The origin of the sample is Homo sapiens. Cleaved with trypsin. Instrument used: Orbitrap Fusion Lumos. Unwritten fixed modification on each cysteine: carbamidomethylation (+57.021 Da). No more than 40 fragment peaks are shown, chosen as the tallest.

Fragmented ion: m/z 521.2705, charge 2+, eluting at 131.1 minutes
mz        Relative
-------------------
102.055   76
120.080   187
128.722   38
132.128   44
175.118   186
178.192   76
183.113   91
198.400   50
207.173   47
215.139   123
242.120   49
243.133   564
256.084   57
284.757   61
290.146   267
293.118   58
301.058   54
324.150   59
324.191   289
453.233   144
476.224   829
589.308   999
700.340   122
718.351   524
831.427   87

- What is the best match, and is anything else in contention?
  - [-17.0265]-QVLELWDR (prob. 99%)

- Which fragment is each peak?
  102.055: imm(E)
175.118: y1
183.113: a2
215.139: int LE-CO
243.133: int LE
290.146: y2
324.191: b3
453.233: b4
476.224: y3
589.308: y4
700.340: y5-H2O
718.351: y5
831.427: y6

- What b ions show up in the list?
  b3 and b4.

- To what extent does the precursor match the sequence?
  Computed m/z 521.2718, giving -2.5 ppm error.

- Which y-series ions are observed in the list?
  y1, y2, y3, y4, y5 and y6.